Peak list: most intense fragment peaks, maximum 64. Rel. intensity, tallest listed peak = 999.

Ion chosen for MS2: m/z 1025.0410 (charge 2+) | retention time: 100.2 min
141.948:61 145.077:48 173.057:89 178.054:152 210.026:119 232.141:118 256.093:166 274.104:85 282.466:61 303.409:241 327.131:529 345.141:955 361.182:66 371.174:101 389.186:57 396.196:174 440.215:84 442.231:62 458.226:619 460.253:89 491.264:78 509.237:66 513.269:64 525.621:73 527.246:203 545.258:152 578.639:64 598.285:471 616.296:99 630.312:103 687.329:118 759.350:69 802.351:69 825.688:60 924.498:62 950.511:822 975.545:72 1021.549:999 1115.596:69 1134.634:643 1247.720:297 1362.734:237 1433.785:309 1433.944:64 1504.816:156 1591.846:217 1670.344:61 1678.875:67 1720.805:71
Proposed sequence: (carb)-ETALSAADLIAPFFVVEGR
P(correct): 0.90
Elemental formula: C93H145N23O29
Bonds covered: 14 of 18
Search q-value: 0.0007
Protein's organism: Candidatus Nitrospira
Observed mass: 2048.067 Da
Stretches of unproven order: P12-V15, G18-R19
Fragment ions: 173.057 b_1, 232.141 y_2, 256.093 b_2-H2O, 274.104 b_2, 327.131 b_3-H2O, 345.141 b_3, 361.182 y_3, 440.215 b_4-H2O, 458.226 b_4, 460.253 y_4, 491.264 int. PFFV, 527.246 b_5-H2O, 545.258 b_5, 598.285 b_6-H2O, 616.296 b_6, 687.329 b_7, 950.511 y_8, 1021.549 y_9, 1134.634 y_10, 1247.720 y_11, 1362.734 y_12, 1433.785 y_13, 1504.816 y_14, 1591.846 y_15

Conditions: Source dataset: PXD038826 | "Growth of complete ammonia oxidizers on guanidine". Sample origin: Candidatus Nitrospira inopinata. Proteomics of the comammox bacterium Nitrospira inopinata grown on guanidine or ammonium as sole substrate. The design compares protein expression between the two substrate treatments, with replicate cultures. The digest was prepared with trypsin. Which instrument and fragmentation? Q Exactive HF and HCD.